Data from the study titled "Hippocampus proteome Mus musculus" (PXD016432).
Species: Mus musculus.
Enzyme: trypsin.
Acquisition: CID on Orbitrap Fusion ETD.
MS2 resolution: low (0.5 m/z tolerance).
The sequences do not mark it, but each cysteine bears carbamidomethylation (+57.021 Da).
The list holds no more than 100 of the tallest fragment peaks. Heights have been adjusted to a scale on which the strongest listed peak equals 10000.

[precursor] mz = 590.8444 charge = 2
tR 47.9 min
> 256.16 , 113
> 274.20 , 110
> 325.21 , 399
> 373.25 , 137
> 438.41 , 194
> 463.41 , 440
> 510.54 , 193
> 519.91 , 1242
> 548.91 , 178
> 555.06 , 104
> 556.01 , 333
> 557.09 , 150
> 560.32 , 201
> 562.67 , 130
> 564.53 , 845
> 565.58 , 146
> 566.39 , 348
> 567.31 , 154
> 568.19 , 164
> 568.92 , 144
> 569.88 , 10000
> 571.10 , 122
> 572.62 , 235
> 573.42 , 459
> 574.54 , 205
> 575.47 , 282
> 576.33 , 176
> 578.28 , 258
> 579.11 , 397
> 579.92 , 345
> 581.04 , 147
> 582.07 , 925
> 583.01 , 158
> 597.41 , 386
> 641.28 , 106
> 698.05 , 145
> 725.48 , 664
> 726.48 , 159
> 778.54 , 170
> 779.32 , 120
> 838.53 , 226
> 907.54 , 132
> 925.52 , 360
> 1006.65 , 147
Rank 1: [Carbamyl]-VLSIQSHVVR
Chance of being right: 0.85
Lower-ranked matches: none in contention
PTMs: carbamylation on the N-terminus; Formula: C51H89N17O15; Monoisotopic mass: 1179.6724 Da; Precursor mass error: +1.6 ppm; Intensity explained: 24%; Bond coverage: 6 of 9; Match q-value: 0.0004; Source protein: Pyridoxal kinase (Pdxk, Q8K183); Protein's organism: Mus musculus; Stretches of unproven order: S6-V9
Peaks accounted for:
  519.91 y9++
  582.07 precursor-H2O++
  725.48 y6
  463.41 y8++
  325.21 b3-H2O
  597.41 y5
  925.52 y8
  566.39 b5-H2O
  838.53 y7
  726.48 y6 M+1
  1006.65 b9